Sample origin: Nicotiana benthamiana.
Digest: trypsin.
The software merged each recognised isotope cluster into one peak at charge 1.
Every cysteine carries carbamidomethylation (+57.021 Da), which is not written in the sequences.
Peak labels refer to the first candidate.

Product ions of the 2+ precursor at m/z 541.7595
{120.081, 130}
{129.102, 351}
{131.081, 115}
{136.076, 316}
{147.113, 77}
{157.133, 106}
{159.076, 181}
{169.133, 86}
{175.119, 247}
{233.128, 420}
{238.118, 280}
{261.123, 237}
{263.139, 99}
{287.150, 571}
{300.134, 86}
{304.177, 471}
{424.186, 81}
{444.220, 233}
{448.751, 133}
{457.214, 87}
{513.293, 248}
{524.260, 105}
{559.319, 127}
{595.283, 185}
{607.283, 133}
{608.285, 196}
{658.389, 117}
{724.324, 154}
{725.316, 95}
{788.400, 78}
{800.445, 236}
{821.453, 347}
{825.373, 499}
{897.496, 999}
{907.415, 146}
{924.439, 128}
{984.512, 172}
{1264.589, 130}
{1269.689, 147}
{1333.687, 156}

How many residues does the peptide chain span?
It contains 10 residues.

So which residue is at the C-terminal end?
R, that is, arginine.

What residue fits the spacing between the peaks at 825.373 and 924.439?
The observed gap, 99.066, agrees with the residue mass of valine (V), 99.068.

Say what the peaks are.
| m/z | ion |
|---|---|
| 175.119 | y1+ |
| 595.283 | y5+ |
| 724.324 | y6+ |
| 825.373 | y7+ |
| 924.439 | y8+ |
| 159.076 | b2+ |
| 907.415 | y8-NH3+ |
| 131.081 | a2+ |
| 120.081 | imm(F) |

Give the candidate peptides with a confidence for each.
SAVTEFTGDR [confident, 99%]